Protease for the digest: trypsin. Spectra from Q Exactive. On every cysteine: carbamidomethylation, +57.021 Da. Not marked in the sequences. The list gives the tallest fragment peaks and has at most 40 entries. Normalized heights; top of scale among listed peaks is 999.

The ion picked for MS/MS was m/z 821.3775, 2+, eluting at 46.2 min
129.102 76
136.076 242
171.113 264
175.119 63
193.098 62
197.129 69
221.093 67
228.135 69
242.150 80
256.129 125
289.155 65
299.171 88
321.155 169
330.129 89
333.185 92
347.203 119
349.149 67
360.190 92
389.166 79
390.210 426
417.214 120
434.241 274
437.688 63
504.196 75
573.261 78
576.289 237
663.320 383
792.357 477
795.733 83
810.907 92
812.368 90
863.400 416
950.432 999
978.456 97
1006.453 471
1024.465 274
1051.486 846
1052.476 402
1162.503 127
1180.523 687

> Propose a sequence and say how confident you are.
LGAGYETSAESWGTGR (confidence 99%)

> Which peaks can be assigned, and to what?
y1 +R (175.12), y3 +TG (333.19), y4 +G (390.21), y5 +W (576.29), y6 +S (663.32), y7 +E (792.36), y8 +A (863.40), y9 +S (950.43), y10 +T (1051.49), y11 +E (1180.52), b2 +LG (171.11), b3 +A (242.15), b4 +G (299.17), y11-H2O (1162.50), b6-H2O (573.26), parent-H2O 2+ (812.37), GY-CO internal (193.10), GY internal (221.09), GAGY internal (349.15), ETSA internal (389.17), immonium Y (136.08)

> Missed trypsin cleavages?
None present.

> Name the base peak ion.
Assignment for m/z 950.432: y9, i.e. the last 9 residues (SAESWGTGR), charge 1+.

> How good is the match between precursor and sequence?
-1.6 ppm, based on a calculated m/z of 821.3788.